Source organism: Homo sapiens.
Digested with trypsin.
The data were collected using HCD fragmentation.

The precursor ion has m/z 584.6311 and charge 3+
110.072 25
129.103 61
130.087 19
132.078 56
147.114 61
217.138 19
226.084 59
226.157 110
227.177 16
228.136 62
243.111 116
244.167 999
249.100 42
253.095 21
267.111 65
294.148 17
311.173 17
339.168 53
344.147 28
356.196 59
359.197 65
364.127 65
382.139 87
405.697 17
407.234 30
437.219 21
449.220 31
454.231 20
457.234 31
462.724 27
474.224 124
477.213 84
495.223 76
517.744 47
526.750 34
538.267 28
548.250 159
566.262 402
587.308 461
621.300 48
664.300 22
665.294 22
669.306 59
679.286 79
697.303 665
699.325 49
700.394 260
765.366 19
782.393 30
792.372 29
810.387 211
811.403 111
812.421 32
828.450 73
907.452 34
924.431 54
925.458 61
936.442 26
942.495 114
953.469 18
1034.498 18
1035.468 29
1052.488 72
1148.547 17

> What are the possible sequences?
EHDLAMINQLLDDPK
Chance of being right: 99%

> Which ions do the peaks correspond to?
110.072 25 immonium H
129.103 61 y1-H2O
130.087 19 y1-NH3
132.078 56 ?
147.114 61 y1
217.138 19 ?
226.084 59 ?
226.157 110 y2-H2O
227.177 16 internal-LL
228.136 62 internal-IN
243.111 116 internal-NQ
244.167 999 y2
249.100 42 b2-H2O
253.095 21 internal-HD
267.111 65 b2
294.148 17 ?
311.173 17 ?
339.168 53 ?
344.147 28 internal-LDD
356.196 59 internal-INQ
359.197 65 y3
364.127 65 b3-H2O
382.139 87 b3
405.697 17 b7++
407.234 30 ?
437.219 21 internal-HDLA
449.220 31 ?
454.231 20 ?
457.234 31 internal-LLDD
462.724 27 b8++
474.224 124 y4
477.213 84 b4-H2O
495.223 76 b4
517.744 47 b9-H2O++
526.750 34 b9++
538.267 28 a5
548.250 159 b5-H2O
566.262 402 b5
587.308 461 y5
621.300 48 ?
664.300 22 ?
665.294 22 ?
669.306 59 a6
679.286 79 b6-H2O
697.303 665 b6
699.325 49 ?
700.394 260 y6
765.366 19 ?
782.393 30 a7
792.372 29 b7-H2O
810.387 211 b7
811.403 111 ?
812.421 32 ?
828.450 73 y7
907.452 34 ?
924.431 54 b8
925.458 61 ?
936.442 26 ?
942.495 114 y8
953.469 18 ?
1034.498 18 ?
1035.468 29 b9-NH3
1052.488 72 b9
1148.547 17 b10-NH3

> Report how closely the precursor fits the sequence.
The theoretical value, m/z 584.6259, yields a relative error of +8.8 ppm.

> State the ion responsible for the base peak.
The peak at m/z 244.167 is the ion y2, which here means the last 2 residues (PK), charge 1+.

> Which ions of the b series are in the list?
b2, b3, b4, b5, b6, b7, b8 and b9.